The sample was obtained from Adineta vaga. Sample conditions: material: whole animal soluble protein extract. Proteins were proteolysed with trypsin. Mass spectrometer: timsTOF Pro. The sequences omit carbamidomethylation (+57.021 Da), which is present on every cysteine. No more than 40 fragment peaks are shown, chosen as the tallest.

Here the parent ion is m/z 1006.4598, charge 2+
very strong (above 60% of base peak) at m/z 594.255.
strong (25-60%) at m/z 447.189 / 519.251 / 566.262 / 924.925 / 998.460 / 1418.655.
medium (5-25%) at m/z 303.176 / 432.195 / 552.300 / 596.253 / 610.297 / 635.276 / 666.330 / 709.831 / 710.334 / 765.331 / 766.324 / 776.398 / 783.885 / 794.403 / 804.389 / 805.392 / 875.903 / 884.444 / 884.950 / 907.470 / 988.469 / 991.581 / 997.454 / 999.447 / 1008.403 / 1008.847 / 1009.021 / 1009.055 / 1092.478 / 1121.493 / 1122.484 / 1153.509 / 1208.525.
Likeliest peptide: YPGEFPLSINEMDTDQR (0.99)
Monoisotopic mass: 2010.8993 Da
Mass error: +2.9 ppm
Explained intensity: 55%
Bond coverage: 8 of 16
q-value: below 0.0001
Precursor neutral mass: 2010.905 Da
Order not fixed by the main ion series: P2-E4, P6-L7, N10-D13, T14-D15, Q16-R17
What each peak is: 303.176 = y2 | 447.189 = b4 | 519.251 = y4 | 566.262 = a5 | 594.255 = b5 | 596.253 = y10-NH3²⁺ | 709.831 = y12²⁺ | 710.334 = y12²⁺ isotope | 776.398 = a7 | 804.389 = b7 | 924.925 = y16²⁺ | 997.454 = prec-H2O²⁺ | 1008.403 = y8 | 1121.493 = y9 | 1208.525 = y10 | 1418.655 = y12